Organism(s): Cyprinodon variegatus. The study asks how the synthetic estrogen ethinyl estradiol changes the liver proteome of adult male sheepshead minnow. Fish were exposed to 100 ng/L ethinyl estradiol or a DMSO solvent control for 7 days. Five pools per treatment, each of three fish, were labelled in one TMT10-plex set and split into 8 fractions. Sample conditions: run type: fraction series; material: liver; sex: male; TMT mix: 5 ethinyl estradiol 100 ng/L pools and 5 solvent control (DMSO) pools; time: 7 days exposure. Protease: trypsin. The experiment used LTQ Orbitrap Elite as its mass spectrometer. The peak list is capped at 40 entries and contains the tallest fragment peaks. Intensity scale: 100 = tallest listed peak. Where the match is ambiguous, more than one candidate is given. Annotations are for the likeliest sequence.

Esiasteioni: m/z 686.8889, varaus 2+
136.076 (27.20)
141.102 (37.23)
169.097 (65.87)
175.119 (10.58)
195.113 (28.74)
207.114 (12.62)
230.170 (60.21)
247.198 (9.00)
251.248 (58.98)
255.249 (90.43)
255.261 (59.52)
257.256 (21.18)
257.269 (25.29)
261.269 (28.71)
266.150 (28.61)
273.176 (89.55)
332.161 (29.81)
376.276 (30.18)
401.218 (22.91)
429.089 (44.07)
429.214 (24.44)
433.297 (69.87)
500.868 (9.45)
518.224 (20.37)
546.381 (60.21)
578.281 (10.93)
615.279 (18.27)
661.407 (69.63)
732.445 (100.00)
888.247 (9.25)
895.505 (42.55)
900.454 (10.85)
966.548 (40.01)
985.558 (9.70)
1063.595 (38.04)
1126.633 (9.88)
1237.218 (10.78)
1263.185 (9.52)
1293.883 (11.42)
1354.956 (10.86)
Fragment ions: y1 +K[TMT6plex] 376.276 | y2 +G 433.297 | y3 +L 546.381 | y4 +D 661.407 | y5 +A 732.445 | y6 +Y 895.505 | y7 +A 966.548 | y8 +P 1063.595 | b2-H2O 195.113 | PPA internal 266.150 | PAY internal 332.161 | PPAY internal 429.214 | PAYAD internal 518.224 | PPAYAD internal 615.279 | immonium Y 136.076 | tag ion 230.170
Shortlist: {"[Acetyl]-AVPPAYADLGK[TMT6plex]": "99%"}
PTMs: acetylation on the N-terminus and a TMT 6/10/11-plex tag on K11; Observed mass: 1371.763 Da; Stretches of unproven order: A1-P3